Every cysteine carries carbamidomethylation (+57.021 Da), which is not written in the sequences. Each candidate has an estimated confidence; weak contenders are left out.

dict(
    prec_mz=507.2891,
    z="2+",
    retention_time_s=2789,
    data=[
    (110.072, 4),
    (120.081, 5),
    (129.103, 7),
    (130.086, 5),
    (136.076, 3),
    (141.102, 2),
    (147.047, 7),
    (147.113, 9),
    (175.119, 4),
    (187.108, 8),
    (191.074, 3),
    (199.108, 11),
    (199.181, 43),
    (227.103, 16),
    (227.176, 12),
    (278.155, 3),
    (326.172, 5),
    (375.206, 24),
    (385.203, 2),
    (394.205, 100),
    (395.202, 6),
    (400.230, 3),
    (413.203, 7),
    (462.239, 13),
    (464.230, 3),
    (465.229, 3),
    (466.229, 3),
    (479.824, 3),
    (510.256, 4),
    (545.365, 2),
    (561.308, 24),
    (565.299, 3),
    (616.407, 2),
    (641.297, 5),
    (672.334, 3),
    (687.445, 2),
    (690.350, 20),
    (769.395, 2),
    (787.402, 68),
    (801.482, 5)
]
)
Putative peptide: LLPEVSPMK (99%)
Modified residues: none
Formula: C46H80N10O13S
Precursor mass error: +0.9 ppm
Protein match: CMP-N-acetylneuraminate-poly-alpha-2,8-sialyltransferase (ST8SIA4, Q92187)
Residues: 127-135
Taxon: Homo sapiens
Precursor neutral mass: 1012.564 Da
Order taken from the database: none
Fragment assignments: 129.103: y1-H2O | 130.086: y1-NH3 | 147.113: y1 | 187.108: VS internal | 199.108: PE-CO internal | 199.181: a2 | 227.103: PE internal | 227.176: b2 | 278.155: y2 | 326.172: PEV internal | 375.206: y3 | 385.203: y7-H2O²⁺ | 394.205: y7²⁺ | 413.203: PEVS internal | 462.239: y4 | 510.256: PEVSP internal | 561.308: y5 | 641.297: PEVSPM internal | 672.334: y6-H2O | 690.350: y6 | 769.395: y7-H2O | 787.402: y7

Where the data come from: Material from Homo sapiens was analysed. The experiment used HCD for fragmentation.